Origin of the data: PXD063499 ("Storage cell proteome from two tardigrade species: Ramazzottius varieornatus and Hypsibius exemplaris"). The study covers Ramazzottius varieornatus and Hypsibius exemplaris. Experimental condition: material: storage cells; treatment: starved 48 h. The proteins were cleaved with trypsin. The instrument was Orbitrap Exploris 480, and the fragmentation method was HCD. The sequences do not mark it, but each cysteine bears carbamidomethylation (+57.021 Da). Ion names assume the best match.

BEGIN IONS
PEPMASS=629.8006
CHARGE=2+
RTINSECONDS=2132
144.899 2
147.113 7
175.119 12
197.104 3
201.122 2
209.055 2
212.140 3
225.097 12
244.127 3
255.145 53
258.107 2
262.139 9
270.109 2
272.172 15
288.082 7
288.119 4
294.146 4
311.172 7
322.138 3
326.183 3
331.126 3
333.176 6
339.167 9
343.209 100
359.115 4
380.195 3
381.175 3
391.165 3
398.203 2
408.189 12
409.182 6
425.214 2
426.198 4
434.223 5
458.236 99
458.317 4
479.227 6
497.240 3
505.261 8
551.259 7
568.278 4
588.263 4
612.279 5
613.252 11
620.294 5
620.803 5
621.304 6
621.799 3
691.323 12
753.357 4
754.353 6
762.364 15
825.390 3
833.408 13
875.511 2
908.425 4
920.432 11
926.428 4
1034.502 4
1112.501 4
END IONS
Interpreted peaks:
147.113,y1
209.055,b2-NH3
244.127,y2-H2O
258.107,internal AAD
262.139,y2
270.109,internal DAT-H2O
288.119,internal DAT
311.172,a3
322.138,b3-NH3
333.176,y3
339.167,b3
398.203,a4
408.189,b4-H2O
426.198,b4
434.223,y4
479.227,b5-H2O
497.240,b5
505.261,y5
568.278,b6
620.294,y6
620.803,parent-H2O^2
621.304,b7-H2O
691.323,y7
762.364,y8
825.390,b9
833.408,y9
908.425,b10-H2O
920.432,y10
926.428,b10
1112.501,b12
Top candidate: (-17.03)-QNLSAAADATADK
Confidence in the match: 0.99
Molecular formula: C51H83N15O22; Matched intensity: 32%; Bonds covered: 10 of 12; Protein's organism: Ramazzottius varieornatus; Stretches of unproven order: Q1-L3